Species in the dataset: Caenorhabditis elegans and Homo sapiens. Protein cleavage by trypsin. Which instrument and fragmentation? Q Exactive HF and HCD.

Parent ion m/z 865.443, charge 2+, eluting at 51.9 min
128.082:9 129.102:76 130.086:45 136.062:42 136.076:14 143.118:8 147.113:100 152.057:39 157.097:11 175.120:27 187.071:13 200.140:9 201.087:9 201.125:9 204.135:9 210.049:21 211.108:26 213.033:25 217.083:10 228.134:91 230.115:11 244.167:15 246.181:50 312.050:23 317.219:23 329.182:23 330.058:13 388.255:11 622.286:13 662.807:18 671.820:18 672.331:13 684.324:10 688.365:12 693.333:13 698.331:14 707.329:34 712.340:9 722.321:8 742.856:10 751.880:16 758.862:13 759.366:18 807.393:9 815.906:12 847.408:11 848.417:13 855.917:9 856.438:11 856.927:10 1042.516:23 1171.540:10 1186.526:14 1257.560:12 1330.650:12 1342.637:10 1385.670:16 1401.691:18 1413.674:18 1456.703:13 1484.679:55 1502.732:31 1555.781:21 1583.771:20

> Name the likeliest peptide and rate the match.
1. VQTAEEIRDEGNAAVK (firm)

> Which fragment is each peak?
147.113 = y(1); 246.181 = y(2); 317.219 = y(3); 388.255 = y(4); 688.365 = y(7); 1330.650 = y(12); 1401.691 = y(13); 1502.732 = y(14); 751.880 = y(14)²⁺; 815.906 = y(15)²⁺; 228.134 = b(2); 329.182 = b(3); 1042.516 = b(9); 1171.540 = b(10); 1342.637 = b(12); 671.820 = b(12)²⁺; 1413.674 = b(13); 707.329 = b(13)²⁺; 1484.679 = b(14); 742.856 = b(14)²⁺; 1583.771 = b(15); 129.102 = y(1)-H2O; 130.086 = y(1)-NH3; 807.393 = y(15)-NH3²⁺; 211.108 = b(2)-NH3; 662.807 = b(12)-H2O²⁺; 698.331 = b(13)-H2O²⁺; 200.140 = a(2); 1385.670 = a(13); 1456.703 = a(14); 1555.781 = a(15); 856.438 = precursor-H2O²⁺; 856.927 = precursor-NH3²⁺; 187.071 = int. EG; 201.087 = int. AE; 230.115 = int. QT

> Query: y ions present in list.
y1, y2, y3, y4, y7, y12, y13, y14 and y15.

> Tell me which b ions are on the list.
b2, b3, b9, b10, b12, b13, b14 and b15.

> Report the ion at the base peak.
m/z 147.113 is labelled y(1), which refers to the last residue (K), charge 1+.